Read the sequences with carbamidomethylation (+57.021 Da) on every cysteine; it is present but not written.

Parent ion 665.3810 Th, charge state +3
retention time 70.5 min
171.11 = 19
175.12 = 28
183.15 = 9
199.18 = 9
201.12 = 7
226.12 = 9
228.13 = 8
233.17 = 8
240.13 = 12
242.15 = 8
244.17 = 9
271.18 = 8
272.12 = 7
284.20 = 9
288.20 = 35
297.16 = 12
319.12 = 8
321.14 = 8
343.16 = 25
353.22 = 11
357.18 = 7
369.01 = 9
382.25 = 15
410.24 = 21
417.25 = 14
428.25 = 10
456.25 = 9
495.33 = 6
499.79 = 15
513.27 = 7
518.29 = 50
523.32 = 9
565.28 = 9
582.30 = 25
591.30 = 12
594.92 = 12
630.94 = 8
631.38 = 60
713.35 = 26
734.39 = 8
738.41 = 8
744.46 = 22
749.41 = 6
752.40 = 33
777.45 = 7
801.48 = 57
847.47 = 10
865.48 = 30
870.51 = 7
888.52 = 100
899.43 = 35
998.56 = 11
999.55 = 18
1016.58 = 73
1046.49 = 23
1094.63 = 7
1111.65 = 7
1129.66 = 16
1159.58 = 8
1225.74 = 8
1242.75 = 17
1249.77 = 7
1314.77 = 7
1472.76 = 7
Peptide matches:
- AGVDIGPAALIQSGLLTEIR [very strong]
Mods: none
Calculated mass: 1993.1208 Da
Error: +0.2 ppm
Explained intensity: 68%
Protein's organism: Gibberella zeae
Observed mass: 1993.121 Da
Residues whose order the peaks leave open: A1-V3, P7-A9
What each peak is: y8 888.52 | y9 1016.58 | y5 631.38 | y7 801.48 | y4 518.29 | y2 288.20 | b9 752.40 | b10 865.48 | y1 175.12 | b4 343.16 | y6 744.46 | internal IG 171.11 | y9-17 999.55 | y11 1242.75 | y10 1129.66 | y9-18^2 499.79 | y3 417.25 | internal PAA 240.13 | internal GPAA 297.16 | internal PAAL 353.22 | a5 428.25 | b10-18 847.47 | internal GPA 226.12 | b5 456.25 | internal GLL 284.20 | y2-17 271.18 | internal IQ 242.15 | b3 228.13 | b9-18 734.39 | y8-18 870.51 | y10-18 1111.65 | b6 513.27 | internal GVD 272.12

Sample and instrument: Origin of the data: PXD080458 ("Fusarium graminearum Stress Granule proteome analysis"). Organism of origin: Fusarium graminearum. Recorded for this sample: extract: stress granule-enriched fraction. Digested with trypsin. Run on Q Exactive.